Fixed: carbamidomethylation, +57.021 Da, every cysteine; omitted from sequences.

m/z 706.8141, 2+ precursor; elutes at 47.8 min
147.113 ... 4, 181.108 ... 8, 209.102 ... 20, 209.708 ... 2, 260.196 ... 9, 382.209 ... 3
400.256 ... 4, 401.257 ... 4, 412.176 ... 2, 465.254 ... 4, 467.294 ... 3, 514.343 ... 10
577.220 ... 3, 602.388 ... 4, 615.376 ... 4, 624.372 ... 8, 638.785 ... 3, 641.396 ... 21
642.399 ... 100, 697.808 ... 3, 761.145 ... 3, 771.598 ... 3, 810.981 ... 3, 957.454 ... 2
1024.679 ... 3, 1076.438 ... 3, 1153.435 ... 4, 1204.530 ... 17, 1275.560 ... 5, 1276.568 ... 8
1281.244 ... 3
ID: HASCPDQYTALK + a sodium ion in place of a proton (+21.982 Da) (site open)
Est. probability: 0.40
Lower-ranked matches: nothing close
Assignments: y1 147.113; a2 181.108; b2 209.102; y2 260.196; b10++ 577.220; parent-H2O++ 697.808; y8 957.454; b10 1153.435; y10 1204.530; y11 1275.560

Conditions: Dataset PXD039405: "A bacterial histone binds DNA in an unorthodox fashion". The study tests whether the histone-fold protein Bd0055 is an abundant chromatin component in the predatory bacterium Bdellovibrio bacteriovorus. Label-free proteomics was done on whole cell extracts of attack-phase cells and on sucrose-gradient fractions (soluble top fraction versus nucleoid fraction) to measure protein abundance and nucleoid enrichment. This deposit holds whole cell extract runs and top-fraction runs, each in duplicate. The sample: organism: Bdellovibrio bacteriovorus; material: cells; extract: whole cell extract; method: Q Exactive, HCD, 120 min gradient. Proteins were cut into peptides with trypsin. Precursor fragmentation: HCD.